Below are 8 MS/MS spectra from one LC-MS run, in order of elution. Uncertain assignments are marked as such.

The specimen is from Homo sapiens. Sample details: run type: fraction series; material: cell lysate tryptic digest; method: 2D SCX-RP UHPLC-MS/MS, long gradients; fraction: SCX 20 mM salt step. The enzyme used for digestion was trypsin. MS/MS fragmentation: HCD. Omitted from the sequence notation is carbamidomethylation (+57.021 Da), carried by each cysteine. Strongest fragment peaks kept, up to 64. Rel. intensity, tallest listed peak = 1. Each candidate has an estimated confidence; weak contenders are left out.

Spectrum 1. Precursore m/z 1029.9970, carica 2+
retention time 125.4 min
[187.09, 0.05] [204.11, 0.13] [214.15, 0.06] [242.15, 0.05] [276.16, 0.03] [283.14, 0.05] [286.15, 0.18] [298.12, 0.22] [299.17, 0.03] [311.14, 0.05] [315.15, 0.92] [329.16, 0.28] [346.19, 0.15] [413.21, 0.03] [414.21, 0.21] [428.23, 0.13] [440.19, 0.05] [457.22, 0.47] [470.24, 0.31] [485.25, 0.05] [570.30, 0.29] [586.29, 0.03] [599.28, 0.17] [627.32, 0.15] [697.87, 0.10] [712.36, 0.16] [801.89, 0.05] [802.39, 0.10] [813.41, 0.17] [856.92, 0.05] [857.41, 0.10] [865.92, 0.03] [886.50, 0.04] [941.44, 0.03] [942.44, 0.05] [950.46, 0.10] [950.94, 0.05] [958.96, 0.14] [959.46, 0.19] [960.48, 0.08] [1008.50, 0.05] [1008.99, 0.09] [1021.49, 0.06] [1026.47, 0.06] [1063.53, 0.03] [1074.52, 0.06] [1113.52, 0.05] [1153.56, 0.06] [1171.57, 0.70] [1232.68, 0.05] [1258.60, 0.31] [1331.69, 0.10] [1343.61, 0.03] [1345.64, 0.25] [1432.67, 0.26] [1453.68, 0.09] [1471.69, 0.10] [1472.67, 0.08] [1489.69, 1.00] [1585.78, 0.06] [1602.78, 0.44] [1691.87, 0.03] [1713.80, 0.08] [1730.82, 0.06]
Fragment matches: internal QL-CO 214.15; internal QL 242.15; y2 276.16; internal QLG 299.17; internal WQ 315.15; b2 329.16; y3 413.21; internal WQL 428.23; b3-NH3 440.19; b3 457.22; y4 470.24; internal WQLG 485.25; b4 570.30; y10^2 586.29; y5 599.28; b5 627.32; y6 712.36; y15^2 801.89; y15^2 13C 802.39; y7 813.41; y16-H2O^2 856.92; y16-NH3^2 857.41; y16^2 865.92; y17-NH3^2 950.46; y17^2 958.96; y17^2 13C 959.46; y8 960.48; prec-NH3^2 1021.49; y9 1074.52; y10-H2O 1153.56; y10 1171.57; y11 1258.60; y12 1345.64; y13 1432.67; y14-H2O 1471.69; y14-NH3 1472.67; y14 1489.69; y15 1602.78; y16-NH3 1713.80; y16 1730.82
Assignment: (carb)-VWQLGSSSPNFTLEGHEK
Confidence: almost certain, 99%
Modifications: carbamylation on the N-terminus | Elemental formula: C91H135N25O30 | Precursor error: -0.6 ppm | Organism: Homo sapiens | Observed mass: 2057.979 Da

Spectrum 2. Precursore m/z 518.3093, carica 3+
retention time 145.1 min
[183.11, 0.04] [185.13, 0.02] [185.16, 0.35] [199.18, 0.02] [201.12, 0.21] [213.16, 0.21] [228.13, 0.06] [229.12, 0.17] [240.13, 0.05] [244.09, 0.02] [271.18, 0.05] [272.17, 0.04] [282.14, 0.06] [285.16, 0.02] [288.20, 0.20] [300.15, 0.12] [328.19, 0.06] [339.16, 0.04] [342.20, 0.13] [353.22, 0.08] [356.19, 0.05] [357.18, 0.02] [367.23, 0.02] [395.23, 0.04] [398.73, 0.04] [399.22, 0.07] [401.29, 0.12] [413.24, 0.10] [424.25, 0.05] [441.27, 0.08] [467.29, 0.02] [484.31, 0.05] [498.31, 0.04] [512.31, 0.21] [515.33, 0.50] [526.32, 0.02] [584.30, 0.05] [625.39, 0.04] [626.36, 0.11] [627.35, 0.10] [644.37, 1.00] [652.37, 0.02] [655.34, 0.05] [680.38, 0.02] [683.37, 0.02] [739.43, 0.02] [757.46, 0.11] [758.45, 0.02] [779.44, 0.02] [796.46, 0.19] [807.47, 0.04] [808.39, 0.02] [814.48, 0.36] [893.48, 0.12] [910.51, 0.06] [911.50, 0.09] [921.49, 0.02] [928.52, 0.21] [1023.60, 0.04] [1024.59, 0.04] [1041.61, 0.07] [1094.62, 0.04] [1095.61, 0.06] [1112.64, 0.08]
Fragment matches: internal AL 185.13; a2 185.16; internal VQ(deam)-CO 201.12; b2 213.16; internal LN 228.13; internal VQ(deam) 229.12; internal EN 244.09; y2-NH3 271.18; internal LNG 285.16; y2 288.20; internal Q(deam)VA 300.15; internal VQ(deam)V 328.19; internal LEN-H2O 339.16; b3 342.20; internal ALNG 356.19; internal LEN 357.18; internal VQ(deam)VA 399.22; y3 401.29; internal Q(deam)VAL 413.24; b4 441.27; a5 484.31; y4-NH3 498.31; b5 512.31; y4 515.33; b6 625.39; y5-H2O 626.36; y5-NH3 627.35; y5 644.37; b7 739.43; y6 757.46; b8 796.46; y7 814.48; y8-H2O 910.51; y8-NH3 911.50; y8 928.52; y9-H2O 1023.60; y9 1041.61; y10-NH3 1095.61; y10 1112.64
Assignment: IVQ(deam)VALNGLENILR
Confidence: almost certain, 99%
Modifications: deamidation on Q3 | Elemental formula: C69H121N19O21 | Precursor error: +4.9 ppm | Observed mass: 1551.906 Da

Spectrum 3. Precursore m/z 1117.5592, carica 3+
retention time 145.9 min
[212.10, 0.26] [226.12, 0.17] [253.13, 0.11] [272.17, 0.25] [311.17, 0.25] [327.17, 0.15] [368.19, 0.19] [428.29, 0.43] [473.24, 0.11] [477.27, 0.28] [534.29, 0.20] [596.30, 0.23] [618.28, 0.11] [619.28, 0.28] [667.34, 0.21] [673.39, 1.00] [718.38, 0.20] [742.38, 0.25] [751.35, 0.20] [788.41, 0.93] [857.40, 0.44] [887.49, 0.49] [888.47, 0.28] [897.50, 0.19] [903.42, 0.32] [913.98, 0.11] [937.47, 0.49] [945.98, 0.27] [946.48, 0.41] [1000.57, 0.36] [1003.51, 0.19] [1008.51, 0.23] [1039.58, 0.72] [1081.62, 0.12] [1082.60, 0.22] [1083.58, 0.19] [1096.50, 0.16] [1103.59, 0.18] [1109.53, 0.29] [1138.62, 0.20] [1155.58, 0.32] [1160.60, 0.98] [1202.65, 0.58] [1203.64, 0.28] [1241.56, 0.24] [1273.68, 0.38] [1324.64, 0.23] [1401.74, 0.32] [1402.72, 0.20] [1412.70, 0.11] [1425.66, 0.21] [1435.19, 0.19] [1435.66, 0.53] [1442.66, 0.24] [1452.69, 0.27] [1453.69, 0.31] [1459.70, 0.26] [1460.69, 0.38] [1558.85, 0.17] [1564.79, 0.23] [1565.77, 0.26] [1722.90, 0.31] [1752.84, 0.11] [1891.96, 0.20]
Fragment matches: internal PQT 327.17; y5 477.27; y7 673.39; b7 742.38; y8 788.41; y9 887.49; y17-NH3^2 937.47; y17^2 945.98; y17^2 13C 946.48; y10 1000.57; y11 1160.60; y12 1273.68; y13 1401.74; b13-NH3 1442.66; b13 1459.70; b13 13C 1460.69; y14 1564.79
Assignment: IMGLNNVTSQSWQPQTYQICLVDPVSGSVK as its M+1 isotope
Confidence: about even, 60%
Alternatives: IMGLNNVTSQSWQPQTYQ(deam)ICLVDPVSGSVK (less likely, 15%); IMGLNNVTSQSWQPQ(deam)TYQICLVDPVSGSVK (less likely, 10%)
Organism: Homo sapiens | Observed mass: 3349.656 Da (M+1 peak)

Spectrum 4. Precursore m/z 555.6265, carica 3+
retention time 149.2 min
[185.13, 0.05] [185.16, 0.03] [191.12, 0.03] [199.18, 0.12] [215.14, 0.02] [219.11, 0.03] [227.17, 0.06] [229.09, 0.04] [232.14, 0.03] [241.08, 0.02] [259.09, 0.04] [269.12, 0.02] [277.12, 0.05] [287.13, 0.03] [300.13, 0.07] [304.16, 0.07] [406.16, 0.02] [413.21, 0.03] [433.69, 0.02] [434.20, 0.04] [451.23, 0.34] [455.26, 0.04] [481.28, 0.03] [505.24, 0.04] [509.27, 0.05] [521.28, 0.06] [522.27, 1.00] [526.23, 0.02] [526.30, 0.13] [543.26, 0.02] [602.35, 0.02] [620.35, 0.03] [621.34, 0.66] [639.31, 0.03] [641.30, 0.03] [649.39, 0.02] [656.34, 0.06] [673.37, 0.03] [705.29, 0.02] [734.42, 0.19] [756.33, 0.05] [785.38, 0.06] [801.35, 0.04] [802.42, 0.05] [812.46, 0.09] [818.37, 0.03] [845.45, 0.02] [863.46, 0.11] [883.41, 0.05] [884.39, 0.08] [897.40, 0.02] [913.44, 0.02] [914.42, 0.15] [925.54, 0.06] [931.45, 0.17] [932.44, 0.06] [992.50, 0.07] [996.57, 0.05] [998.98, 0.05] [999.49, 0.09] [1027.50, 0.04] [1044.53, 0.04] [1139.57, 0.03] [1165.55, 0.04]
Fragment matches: internal AF-CO 191.12; a2 199.18; internal AF 219.11; b2 227.17; internal NN 229.09; internal EE-H2O 241.08; internal EE 259.09; internal FE 277.12; y2-NH3 287.13; internal NNA 300.13; y2 304.16; internal LNNA 413.21; y3-NH3 434.20; y3 451.23; b4 455.26; y4-NH3 505.24; b5-NH3 509.27; y4 522.27; b5 526.30; y5 621.34; b6-NH3 656.34; b6 673.37; y6 734.42; b7-NH3 785.38; b7 802.42; y7-H2O 845.45; y7 863.46; b8-H2O 913.44; b8-NH3 914.42; b8 931.45; y8 992.50; b9-NH3 1027.50; b9 1044.53; y9 1139.57
Assignment: LLNNAFEELVAFQ(deam)R
Confidence: almost certain, 99%
Modifications: deamidation on Q13 | Elemental formula: C76H117N19O23 | Precursor error: +0.4 ppm | Organism: Homo sapiens | Observed mass: 1663.858 Da

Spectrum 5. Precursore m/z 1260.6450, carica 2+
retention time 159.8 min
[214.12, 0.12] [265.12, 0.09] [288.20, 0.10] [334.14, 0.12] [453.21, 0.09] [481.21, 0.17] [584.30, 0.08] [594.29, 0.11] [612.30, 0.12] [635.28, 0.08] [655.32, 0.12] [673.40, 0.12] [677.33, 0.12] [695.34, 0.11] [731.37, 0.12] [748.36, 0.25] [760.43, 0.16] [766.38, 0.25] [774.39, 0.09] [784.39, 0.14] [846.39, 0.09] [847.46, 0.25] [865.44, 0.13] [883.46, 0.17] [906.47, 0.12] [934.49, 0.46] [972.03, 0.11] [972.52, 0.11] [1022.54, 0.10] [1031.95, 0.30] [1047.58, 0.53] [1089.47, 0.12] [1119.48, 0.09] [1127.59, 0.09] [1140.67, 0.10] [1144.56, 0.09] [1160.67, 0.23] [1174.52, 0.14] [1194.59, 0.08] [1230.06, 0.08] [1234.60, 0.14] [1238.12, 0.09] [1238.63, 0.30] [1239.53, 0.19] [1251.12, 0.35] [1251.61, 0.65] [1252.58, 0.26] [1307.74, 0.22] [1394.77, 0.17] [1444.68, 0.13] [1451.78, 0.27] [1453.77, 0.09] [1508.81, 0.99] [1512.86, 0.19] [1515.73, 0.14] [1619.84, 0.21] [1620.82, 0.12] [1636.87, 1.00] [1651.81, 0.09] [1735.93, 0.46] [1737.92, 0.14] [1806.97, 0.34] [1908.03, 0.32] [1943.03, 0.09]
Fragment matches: b2 265.12; y2 288.20; b3-H2O 334.14; b4-H2O 481.21; b5-H2O 594.29; b5 612.30; y6 673.40; b6-H2O 695.34; y7 760.43; b7-H2O 766.38; b7 784.39; y8 847.46; b8-H2O 865.44; b8 883.46; y9 934.49; y10 1047.58; y11 1160.67; b12-H2O 1194.59; y12 1307.74; y13 1394.77; y14 1451.78; y15 1508.81; y16-NH3 1619.84; y16 1636.87; y17 1735.93; y18 1806.97; y19 1908.03
Assignment: TYSFLTAVQGGSFILSSSGSQLIR as its M+1 isotope
Confidence: highly likely, 90%
Modifications: none | Elemental formula: C113H179N29O36 | Organism: Homo sapiens | Observed mass: 2519.275 Da (M+1 peak)

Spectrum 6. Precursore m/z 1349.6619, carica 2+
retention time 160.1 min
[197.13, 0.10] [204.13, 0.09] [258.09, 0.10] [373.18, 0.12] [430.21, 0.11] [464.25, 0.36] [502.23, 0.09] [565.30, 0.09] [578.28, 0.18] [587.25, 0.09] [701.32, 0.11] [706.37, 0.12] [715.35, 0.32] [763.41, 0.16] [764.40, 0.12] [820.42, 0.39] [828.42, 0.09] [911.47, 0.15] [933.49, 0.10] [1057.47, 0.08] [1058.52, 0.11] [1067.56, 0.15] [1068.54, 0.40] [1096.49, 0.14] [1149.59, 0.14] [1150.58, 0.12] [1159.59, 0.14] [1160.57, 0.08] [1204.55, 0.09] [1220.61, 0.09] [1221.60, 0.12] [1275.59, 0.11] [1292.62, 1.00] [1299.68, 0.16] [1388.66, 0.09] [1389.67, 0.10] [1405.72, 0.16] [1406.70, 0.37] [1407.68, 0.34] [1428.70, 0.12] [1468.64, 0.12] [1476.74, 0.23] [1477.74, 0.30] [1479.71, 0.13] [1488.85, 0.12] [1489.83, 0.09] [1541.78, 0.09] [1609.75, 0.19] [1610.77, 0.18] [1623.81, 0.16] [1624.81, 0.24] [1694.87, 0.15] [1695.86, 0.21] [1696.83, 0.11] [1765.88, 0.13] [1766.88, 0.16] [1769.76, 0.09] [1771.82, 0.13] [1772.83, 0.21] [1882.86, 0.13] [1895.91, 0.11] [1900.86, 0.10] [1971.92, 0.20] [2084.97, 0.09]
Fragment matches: y2 204.13; y4 464.25; y5 565.30; y7 763.41; y8 820.42; y9 933.49; y11 1149.59; b11-NH3 1204.55; y12 1220.61; b11 1221.60; b12-NH3 1275.59; b12 1292.62; y14-H2O 1388.66; y14-NH3 1389.67; y14 1406.70; y15 1477.74; y17 1771.82; y17 13C 1772.83; y18-H2O 1882.86; y18 1900.86; y19 1971.92; y20 2084.97
Assignment: VTNGELLAQ(deam)YMADAASELGPTTPYGK
Confidence: highly likely, 90%
Modifications: deamidation on Q9 | Elemental formula: C118H184N28O42S | Precursor error: +9.2 ppm | Organism: Homo sapiens | Observed mass: 2697.309 Da

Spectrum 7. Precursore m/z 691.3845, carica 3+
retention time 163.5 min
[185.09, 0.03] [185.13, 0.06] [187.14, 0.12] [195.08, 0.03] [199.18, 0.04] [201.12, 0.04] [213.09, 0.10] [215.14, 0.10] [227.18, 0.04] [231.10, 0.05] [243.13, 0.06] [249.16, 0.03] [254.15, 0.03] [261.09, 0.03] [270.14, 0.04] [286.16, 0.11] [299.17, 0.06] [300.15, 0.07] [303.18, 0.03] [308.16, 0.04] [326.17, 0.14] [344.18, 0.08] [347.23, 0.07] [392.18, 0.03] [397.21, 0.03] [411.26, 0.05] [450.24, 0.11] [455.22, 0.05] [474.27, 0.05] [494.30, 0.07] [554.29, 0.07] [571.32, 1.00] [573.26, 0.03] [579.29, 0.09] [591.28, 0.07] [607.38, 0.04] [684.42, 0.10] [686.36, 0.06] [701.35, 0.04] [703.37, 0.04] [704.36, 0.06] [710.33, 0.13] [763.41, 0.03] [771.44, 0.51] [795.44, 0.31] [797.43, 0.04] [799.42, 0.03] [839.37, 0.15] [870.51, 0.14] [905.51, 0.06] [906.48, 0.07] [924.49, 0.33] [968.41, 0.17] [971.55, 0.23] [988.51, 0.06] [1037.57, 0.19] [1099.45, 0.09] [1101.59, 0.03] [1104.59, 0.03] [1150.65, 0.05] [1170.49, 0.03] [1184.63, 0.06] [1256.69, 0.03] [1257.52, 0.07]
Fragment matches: b2 185.13; internal LT-CO 187.14; internal IL-CO 199.18; internal TV 201.12; internal LT 215.14; internal IL 227.18; internal LE 243.13; y5^2 286.16; b3 300.15; internal PGLE 397.21; y4 474.27; y5-NH3 554.29; y5 571.32; b6-H2O 573.26; b6 591.28; b7-H2O 686.36; b7 704.36; y7 771.44; y8 870.51; y9 971.55; b10 988.51; b11 1101.59; b12-H2O 1184.63
Assignment: ALN(deam)AGYILNGLTVSIPGLER
Confidence: more likely than not, 80%
Alternatives: ALNAGYILN(deam)GLTVSIPGLER (less likely, 15%)
Organism: Homo sapiens | Observed mass: 2071.132 Da

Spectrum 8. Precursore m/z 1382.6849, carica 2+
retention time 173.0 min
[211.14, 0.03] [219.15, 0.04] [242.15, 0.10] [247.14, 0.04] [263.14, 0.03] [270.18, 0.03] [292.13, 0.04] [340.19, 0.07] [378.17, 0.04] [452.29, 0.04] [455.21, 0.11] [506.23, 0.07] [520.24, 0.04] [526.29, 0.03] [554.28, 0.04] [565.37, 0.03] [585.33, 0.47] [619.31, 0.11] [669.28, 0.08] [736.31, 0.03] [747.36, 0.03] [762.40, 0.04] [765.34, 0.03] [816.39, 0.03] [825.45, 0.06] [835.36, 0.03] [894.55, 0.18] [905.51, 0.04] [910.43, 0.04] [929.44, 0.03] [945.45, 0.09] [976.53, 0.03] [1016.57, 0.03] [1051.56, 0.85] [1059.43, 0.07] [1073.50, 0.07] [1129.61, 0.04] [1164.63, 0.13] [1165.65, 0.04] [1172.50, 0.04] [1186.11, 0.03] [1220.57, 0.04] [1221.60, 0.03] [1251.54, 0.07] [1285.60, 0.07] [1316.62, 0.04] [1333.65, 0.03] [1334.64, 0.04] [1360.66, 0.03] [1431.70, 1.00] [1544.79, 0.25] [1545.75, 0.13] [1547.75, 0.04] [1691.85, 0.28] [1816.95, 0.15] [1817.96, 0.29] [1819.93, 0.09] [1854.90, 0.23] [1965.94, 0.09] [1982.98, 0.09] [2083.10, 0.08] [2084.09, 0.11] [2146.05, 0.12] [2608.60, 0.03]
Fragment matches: b2 242.15; internal LPE 340.19; internal YDV 378.17; internal QYDV 506.23; b4 520.24; b5 619.31; y6 762.40; b6-NH3 765.34; b7 910.43; y8 976.53; b8 1073.50; b9 1220.57; b10-NH3 1316.62; b10 1333.65; y11 1334.64; y12 1431.70; y13 1544.79; y14 1691.85; y15 1854.90; y16-NH3 1965.94; y16 1982.98; y17 2146.05
Assignment: LQYDVYQYFLPENDLTEEMLLK
Confidence: almost certain, 99%
Modifications: none | Elemental formula: C128H190N26O40S | Precursor error: +7.2 ppm | Organism: Homo sapiens | Observed mass: 2763.355 Da